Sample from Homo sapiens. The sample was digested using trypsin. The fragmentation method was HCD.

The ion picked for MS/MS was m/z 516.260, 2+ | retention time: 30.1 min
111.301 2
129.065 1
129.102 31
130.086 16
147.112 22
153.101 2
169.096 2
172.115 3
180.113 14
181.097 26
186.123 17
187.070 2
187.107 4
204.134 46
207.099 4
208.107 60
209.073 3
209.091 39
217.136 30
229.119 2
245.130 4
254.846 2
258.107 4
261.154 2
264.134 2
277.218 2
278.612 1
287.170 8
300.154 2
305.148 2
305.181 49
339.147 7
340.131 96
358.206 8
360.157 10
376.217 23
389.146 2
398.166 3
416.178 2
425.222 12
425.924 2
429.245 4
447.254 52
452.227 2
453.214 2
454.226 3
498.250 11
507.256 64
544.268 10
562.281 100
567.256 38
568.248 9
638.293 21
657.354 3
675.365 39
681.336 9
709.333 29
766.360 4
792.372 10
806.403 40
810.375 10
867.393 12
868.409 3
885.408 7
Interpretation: QPMLDAATGK
Assignment confidence: 99%
Molecular formula: C43H74N12O15S; Theoretical neutral mass: 1030.5117 Da; Intensity explained: 87%; Source protein: Negative elongation factor E (NELFE, P18615); Residues: 333-342; Organism: Homo sapiens; Precursor neutral mass: 1030.505 Da; Order taken from the database: Q1-P2
Peak assignments: 129.10 y1-H2O, 130.09 y1-NH3, 147.11 y1, 186.12 y2-H2O, 187.07 int. DA, 187.11 y2-NH3, 204.13 y2, 208.11 b2-H2O, 209.09 b2-NH3, 217.14 int. ML-CO, 229.12 int. LD, 245.13 int. ML, 258.11 int. DAA, 287.17 y3-H2O, 300.15 int. LDA, 305.18 y3, 339.15 b3-H2O, 340.13 b3-NH3, 358.21 y4-H2O, 360.16 int. MLD, 376.22 y4, 429.25 y5-H2O, 447.25 y5, 453.21 b4-NH3, 507.26 precursor-H2O(2+), 544.27 y6-H2O, 562.28 y6, 567.26 b5-H2O, 638.29 b6-H2O, 657.35 y7-H2O, 675.37 y7, 709.33 b7-H2O, 806.40 y8, 810.38 b8-H2O, 867.39 b9-H2O, 885.41 b9